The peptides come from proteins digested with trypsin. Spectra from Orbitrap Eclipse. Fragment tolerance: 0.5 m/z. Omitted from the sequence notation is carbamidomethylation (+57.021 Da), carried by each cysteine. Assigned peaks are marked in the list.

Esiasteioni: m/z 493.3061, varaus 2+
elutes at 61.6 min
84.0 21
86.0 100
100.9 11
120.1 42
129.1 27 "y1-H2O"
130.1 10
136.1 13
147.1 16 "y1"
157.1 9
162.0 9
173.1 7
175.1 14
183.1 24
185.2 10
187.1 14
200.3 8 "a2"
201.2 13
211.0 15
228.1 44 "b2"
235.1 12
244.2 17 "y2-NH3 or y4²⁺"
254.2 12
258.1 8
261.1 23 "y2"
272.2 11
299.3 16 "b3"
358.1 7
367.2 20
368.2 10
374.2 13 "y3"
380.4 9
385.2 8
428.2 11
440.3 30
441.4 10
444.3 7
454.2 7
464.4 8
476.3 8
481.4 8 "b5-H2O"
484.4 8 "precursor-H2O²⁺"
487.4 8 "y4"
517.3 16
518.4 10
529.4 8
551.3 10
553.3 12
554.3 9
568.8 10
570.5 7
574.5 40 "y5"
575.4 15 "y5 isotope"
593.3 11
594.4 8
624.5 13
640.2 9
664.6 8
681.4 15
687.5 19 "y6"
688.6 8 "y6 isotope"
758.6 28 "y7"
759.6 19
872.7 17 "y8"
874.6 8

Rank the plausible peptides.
{"LNALSILNK": "confident"}

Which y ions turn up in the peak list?
y1, y2, y3, y4, y5, y6, y7 and y8.

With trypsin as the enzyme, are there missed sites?
No missed cleavages.

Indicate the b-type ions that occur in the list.
b2 and b3.